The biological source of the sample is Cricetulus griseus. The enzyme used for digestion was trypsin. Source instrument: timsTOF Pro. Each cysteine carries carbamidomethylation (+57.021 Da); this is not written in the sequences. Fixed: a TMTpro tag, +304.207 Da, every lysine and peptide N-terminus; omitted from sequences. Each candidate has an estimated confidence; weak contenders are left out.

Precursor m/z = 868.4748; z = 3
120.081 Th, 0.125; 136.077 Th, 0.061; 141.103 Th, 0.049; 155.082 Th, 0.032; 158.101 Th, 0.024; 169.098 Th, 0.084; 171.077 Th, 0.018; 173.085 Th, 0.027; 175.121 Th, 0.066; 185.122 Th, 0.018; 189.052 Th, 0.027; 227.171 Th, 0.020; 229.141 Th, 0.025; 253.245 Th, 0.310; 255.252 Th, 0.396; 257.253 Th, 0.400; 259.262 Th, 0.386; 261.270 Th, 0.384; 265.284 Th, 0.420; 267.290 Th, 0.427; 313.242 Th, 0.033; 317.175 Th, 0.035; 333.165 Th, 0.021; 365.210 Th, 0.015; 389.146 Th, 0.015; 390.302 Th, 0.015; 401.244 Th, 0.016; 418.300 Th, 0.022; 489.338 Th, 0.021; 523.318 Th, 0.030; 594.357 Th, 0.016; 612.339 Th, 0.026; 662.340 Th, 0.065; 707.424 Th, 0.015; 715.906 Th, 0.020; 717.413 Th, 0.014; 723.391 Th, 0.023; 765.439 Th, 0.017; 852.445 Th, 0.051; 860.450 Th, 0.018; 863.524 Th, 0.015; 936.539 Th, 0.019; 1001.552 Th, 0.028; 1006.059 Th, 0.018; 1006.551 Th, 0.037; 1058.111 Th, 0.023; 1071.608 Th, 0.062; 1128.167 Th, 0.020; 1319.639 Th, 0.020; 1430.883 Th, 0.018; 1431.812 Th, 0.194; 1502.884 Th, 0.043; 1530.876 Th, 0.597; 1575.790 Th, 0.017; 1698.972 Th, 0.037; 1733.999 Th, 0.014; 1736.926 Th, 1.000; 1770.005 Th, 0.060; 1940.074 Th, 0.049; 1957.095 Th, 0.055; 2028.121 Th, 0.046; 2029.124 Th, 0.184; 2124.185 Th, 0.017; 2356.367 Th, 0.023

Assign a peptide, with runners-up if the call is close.
#1 FAAEEFKVPAATSAIITND	very strong, 99%

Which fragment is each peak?
120.081 (immonium F); 523.318 (b2); 594.357 (b3); 723.391 (b4); 852.445 (b5); 1006.059 (b14-H2O(2+)); 1006.551 (b14-NH3(2+)); 1071.608 (b15(2+)); 1431.812 (b7); 1502.884 (a8); 1530.876 (b8); 1698.972 (b10); 1733.999 (y14-H2O); 1770.005 (b11); 1940.074 (b13-H2O); 2029.124 (b14); 2124.185 (b15-H2O); 2356.367 (b17)

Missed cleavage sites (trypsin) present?
The number of missed sites is 1: after K7.

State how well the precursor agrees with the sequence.
From the calculated m/z, 868.4786, an error of -4.4 ppm follows.

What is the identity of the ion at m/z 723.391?
Ion b4 is the peak at m/z 723.391: the first 4 residues (FAAE), charge 1+.

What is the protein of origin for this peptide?
Ubiquitin-fold modifier 1 (H671_1g3090, A0A061IM83), residues 69 to 87 (not unique: other genes encoding it, 1).